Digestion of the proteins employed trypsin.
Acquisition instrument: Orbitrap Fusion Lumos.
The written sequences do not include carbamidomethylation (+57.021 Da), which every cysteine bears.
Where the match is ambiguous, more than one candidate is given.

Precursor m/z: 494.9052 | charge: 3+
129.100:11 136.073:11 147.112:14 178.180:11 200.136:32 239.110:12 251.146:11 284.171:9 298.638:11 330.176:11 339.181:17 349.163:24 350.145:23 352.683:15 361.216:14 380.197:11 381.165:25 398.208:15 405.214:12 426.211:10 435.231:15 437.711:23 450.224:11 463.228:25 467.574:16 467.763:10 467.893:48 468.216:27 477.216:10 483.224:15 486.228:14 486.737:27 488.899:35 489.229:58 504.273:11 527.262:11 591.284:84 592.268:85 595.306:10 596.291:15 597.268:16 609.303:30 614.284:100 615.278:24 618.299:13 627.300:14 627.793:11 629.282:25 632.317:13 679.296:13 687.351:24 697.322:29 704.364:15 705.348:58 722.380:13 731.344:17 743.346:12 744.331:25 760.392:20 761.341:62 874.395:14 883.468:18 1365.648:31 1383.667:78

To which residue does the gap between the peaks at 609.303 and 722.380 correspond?
The peaks are 113.077 apart, matching leucine or isoleucine (L/I) with residue mass 113.084.

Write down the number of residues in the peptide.
It has 12 residues.

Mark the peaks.
y5 (614.284), b5-NH3 (592.268), b5-H2O (591.284), precursor-NH3³⁺ (489.229), b6-NH3 (705.348), precursor-H2O³⁺ (488.899), b5 (609.303), y6-CH4SO (697.322), y6²⁺ (381.165), b4-NH3 (463.228), b3-H2O (349.163), b3-NH3 (350.145), y7²⁺ (437.711), a3 (339.181), y5-NH3 (597.268), b6-H2O (704.364), y3 (398.208), b6-H2O²⁺ (352.683), y10²⁺ (627.300), y1 (147.112), y7 (874.395), y10-H2O²⁺ (618.299), b6 (722.380), y1-H2O (129.100), y5-H2O²⁺ (298.638), y4 (527.262), b7-H2O²⁺ (426.211), y2 (284.171)

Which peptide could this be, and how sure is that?
#1 QTHIEIM[Oxidation]SENHK [very high, 99%]